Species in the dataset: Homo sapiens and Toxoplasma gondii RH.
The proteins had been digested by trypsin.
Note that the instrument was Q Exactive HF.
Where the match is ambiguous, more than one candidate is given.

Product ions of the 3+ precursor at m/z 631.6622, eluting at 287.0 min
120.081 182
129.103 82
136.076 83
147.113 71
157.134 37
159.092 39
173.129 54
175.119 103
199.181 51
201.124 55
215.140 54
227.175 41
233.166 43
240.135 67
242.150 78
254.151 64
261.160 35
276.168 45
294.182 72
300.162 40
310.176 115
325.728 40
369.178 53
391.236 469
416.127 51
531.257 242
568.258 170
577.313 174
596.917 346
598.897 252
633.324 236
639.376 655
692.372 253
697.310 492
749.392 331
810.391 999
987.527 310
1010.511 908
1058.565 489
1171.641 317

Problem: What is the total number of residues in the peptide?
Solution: Number of residues: 17.

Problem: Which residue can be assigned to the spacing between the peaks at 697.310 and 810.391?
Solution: The peaks are 113.081 apart, matching leucine or isoleucine (L/I) with residue mass 113.084.

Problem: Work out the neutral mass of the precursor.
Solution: The value is 1891.965 Da, the product of (m/z − 1.00728) and 3.

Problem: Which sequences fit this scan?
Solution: VC[+57.0215]ASLPAALSLLEEEYK, near certain

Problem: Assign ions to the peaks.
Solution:
- y1, 147.113
- y2, 310.176
- y4, 568.258
- y5, 697.310
- y6, 810.391
- y8, 1010.511
- y11++, 633.324
- b5, 531.257
- y1-H2O, 129.103
- internal SL-CO, 173.129
- internal LL-CO, 199.181
- internal SL, 201.124
- internal LL, 227.175
- internal PAA, 240.135
- Imm-Y, 136.076